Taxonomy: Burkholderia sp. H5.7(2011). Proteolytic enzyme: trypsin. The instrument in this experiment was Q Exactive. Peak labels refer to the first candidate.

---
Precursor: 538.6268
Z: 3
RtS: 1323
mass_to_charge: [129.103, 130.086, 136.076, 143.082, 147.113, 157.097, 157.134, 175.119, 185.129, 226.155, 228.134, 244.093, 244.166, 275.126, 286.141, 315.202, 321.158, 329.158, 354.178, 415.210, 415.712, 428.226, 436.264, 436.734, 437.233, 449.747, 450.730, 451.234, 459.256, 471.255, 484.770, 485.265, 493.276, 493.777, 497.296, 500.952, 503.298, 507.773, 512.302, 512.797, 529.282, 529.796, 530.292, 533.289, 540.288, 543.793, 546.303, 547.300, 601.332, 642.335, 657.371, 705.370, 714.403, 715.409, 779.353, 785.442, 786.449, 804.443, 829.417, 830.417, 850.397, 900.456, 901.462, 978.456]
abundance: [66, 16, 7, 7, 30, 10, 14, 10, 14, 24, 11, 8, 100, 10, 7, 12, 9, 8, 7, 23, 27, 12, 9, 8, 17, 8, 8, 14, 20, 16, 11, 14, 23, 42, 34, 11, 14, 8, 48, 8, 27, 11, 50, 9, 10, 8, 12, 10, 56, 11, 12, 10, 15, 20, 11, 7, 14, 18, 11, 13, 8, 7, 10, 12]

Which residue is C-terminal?
K = lysine.

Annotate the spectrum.
m/z 147.113: y1 +K
m/z 244.166: y2 +P
m/z 315.202: y3 +A
m/z 459.256: y5 +GS
m/z 530.292: y6 +A
m/z 601.332: y7 +A
m/z 785.442: y9 +AL
m/z 329.158: b3 +DGR
m/z 428.226: b4 +V
m/z 529.282: b5 +T
m/z 657.371: b6 +K
m/z 829.417: b8 +GD
m/z 415.210: b8++
m/z 900.456: b9 +A
m/z 450.730: b9++
m/z 129.103: y1-H2O
m/z 130.086: y1-NH3
m/z 226.155: y2-H2O
m/z 244.093: internal GDA

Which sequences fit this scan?
DGRVTKGDALAAGSAPK
Probability: 99%
Other possibilities: n/a